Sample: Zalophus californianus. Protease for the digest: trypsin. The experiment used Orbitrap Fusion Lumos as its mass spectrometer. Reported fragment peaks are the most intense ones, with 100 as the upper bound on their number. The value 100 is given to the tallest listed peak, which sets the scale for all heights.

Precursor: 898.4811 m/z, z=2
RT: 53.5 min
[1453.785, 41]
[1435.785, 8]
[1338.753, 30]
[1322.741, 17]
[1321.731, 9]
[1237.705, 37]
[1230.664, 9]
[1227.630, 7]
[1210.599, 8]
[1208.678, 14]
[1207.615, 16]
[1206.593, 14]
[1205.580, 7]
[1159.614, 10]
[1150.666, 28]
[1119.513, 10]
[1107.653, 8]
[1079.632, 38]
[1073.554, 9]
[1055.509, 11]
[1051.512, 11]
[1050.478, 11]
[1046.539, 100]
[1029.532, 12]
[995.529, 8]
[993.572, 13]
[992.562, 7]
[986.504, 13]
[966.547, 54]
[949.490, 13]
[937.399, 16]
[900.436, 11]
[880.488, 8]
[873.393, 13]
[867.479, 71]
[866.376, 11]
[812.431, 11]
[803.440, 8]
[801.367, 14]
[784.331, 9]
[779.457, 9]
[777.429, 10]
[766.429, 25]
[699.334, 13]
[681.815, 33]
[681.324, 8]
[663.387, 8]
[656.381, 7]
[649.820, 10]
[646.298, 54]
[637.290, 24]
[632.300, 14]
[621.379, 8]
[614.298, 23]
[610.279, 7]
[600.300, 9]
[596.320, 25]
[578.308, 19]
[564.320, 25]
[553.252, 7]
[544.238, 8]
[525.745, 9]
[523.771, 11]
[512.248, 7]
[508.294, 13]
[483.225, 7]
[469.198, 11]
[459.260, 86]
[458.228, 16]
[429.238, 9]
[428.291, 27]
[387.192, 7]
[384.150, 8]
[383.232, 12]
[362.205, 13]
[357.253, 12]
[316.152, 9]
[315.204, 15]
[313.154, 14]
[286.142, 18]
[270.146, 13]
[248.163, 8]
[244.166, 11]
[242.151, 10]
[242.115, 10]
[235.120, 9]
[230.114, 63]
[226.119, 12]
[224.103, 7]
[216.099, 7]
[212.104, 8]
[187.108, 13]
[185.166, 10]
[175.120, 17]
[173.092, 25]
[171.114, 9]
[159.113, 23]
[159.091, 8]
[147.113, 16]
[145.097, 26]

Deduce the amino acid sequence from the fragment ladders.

Precursor: m/z 898.4811; charge: 2+; neutral mass: 1794.948 Da.

We read the y series from the C-terminus, starting from water plus a proton (19.018):
y1 147.113: +128.095 = K
y2 248.163: +101.050 = T
y3 362.205: +114.042 = N
y4 459.260: +97.055 = P
y5 596.320: +137.060 = H
y7 766.429: +170.109 = possibly A + V, or G + L/I (order not shown)
y8 867.479: +101.050 = T
y9 966.547: +99.068 = V
y10 1079.632: +113.085 = L/I
y11 1150.666: +71.034 = A
y12 1237.705: +87.039 = S
y13 1338.753: +101.048 = T
y14 1453.785: +115.032 = D
From the last y ion to the intact peptide (MH+): 342.17 = possibly R + W (order not shown)

Starting from a proton (1.007), the b series reads from the N-terminus:
b2 173.092: +172.085 = possibly A + T (order not shown)
b3 230.114: +57.022 = G
b5 458.228: +228.114 = possibly D + L/I, or E + V (order not shown)
b7 646.298: +188.070 = possibly G + M, or S + T (order not shown)

From b 230.114, y 1453.785 and the neutral mass: 113.06 = L/I

Combined: (172.085 Da)GLDTSALVT(170.109 Da)HPNTK. These steps give only the mass of each gap. Leu and Ile weigh the same, so both are written L.

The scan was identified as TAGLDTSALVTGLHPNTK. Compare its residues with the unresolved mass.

172.085 = TA (calculated 172.085)
170.109 = GL (calculated 170.106)
Total: 1794.948 Da calculated, 1794.948 Da from the precursor.

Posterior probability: 0.99
Labelled peaks: 459.260 [y4]; 867.479 [y8]; 230.114 [b3]; 966.547 [y9]; 646.298 [b7]; 1453.785 [y14]; 1079.632 [y10]; 1237.705 [y12]; 1338.753 [y13]; 1150.666 [y11]; 145.097 [a2]; 596.320 [y5]; 173.092 [b2]; 766.429 [y7]; 578.308 [y5-H2O]; 286.142 [int(GLD)]; 458.228 [b5]; 147.113 [y1]; 313.154 [int(PNT)]; 362.205 [y3]; 699.334 [b8-H2O]; 812.431 [y16^2]; 242.151 [int(AGL)]; 235.120 [int(HP)]; 171.114 [int(GL)]; 1321.731 [y13-NH3]; 212.104 [b3-H2O]; 248.163 [y2]; 1435.785 [y14-H2O]; 803.440 [y16-H2O^2]; 387.192 [int(GLDT)]; 216.099 [int(NT)]